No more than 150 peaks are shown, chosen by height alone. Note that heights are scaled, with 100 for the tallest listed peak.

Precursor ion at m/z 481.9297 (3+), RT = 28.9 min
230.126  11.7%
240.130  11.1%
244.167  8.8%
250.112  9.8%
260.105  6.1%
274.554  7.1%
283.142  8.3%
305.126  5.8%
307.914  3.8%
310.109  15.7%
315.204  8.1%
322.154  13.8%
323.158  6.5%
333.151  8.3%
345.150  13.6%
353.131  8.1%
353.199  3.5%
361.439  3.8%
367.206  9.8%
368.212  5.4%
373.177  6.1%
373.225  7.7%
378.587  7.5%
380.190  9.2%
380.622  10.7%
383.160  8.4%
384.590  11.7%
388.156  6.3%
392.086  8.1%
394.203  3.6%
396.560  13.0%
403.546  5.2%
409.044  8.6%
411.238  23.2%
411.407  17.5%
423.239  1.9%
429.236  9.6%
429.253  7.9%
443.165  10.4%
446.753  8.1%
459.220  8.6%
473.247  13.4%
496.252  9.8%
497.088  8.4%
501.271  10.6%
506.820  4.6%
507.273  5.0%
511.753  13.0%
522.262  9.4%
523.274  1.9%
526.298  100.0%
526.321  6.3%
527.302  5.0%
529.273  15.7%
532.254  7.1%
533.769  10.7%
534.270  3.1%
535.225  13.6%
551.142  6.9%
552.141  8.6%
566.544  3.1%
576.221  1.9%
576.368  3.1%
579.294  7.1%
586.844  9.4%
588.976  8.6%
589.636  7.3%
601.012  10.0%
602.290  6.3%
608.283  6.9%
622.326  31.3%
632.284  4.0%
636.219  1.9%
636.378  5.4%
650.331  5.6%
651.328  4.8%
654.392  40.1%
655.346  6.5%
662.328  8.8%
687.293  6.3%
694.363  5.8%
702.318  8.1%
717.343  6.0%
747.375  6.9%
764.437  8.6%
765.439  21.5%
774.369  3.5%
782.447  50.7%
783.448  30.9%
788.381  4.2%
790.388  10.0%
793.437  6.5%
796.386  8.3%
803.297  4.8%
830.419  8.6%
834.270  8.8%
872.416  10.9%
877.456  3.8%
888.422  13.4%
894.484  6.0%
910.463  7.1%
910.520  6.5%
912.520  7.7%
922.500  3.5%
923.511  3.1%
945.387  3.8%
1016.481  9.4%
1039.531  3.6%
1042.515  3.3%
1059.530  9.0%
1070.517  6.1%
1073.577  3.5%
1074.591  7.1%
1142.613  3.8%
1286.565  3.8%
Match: LAWYQQKPGGAPK, secure, 98%
PTMs: none | Elemental formula: C68H102N18O17 | Calculated monoisotopic mass: 1442.7670 Da | Precursor error: +0.2 ppm
Peak labels: y2 at 244.167, PGGA internal at 283.142, y3 at 315.204, b3-18 at 353.199, PGGAP internal at 380.190, QKPG internal at 411.238, y5 at 429.253, y6 at 526.298, y6 iso1 at 527.302, y7 at 654.392, b5 at 662.328, y8-17 at 765.439, y8 at 782.447, y8 iso1 at 783.448, b6 at 790.388, y9 at 910.520, y10 at 1073.577

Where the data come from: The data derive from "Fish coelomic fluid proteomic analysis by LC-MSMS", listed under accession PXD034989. Enzyme: trypsin. MS/MS acquired on timsTOF Pro.